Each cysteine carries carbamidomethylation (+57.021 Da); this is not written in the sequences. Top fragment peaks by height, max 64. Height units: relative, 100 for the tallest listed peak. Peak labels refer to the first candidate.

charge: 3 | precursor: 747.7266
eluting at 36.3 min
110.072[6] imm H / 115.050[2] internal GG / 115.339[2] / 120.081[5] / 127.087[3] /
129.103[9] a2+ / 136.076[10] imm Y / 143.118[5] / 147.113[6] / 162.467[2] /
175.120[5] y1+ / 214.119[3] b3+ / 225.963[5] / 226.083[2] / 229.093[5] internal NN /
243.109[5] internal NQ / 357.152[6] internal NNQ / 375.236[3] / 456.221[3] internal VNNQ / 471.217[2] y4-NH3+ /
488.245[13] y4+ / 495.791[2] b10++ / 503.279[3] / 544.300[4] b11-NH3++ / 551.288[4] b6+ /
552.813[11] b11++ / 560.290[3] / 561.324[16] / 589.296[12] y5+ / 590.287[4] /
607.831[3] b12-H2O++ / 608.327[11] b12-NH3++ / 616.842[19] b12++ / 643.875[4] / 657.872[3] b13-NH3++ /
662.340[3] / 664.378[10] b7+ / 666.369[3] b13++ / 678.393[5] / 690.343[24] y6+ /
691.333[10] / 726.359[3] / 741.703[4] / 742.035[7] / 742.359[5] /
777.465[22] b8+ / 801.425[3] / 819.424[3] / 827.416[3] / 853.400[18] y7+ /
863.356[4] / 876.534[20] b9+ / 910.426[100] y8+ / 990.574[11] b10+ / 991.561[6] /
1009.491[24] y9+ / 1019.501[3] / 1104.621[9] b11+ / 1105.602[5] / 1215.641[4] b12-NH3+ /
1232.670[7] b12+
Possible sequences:
- VGGSIHLIVNNQVGYTTPSER (uncertain, 50%)
- VGGSIHIIVNNQVGYTTPSER (uncertain, 50%)
Measured neutral mass: 2240.158 Da

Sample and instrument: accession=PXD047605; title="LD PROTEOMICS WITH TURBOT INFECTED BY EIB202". Species sampled: Scophthalmus maximus. Experimental condition: material: liver lipid droplets; time: 48 hours post-injection; treatment: PBS injection (control). Cleavage enzyme: trypsin. Run on Q Exactive HF, fragmented with HCD.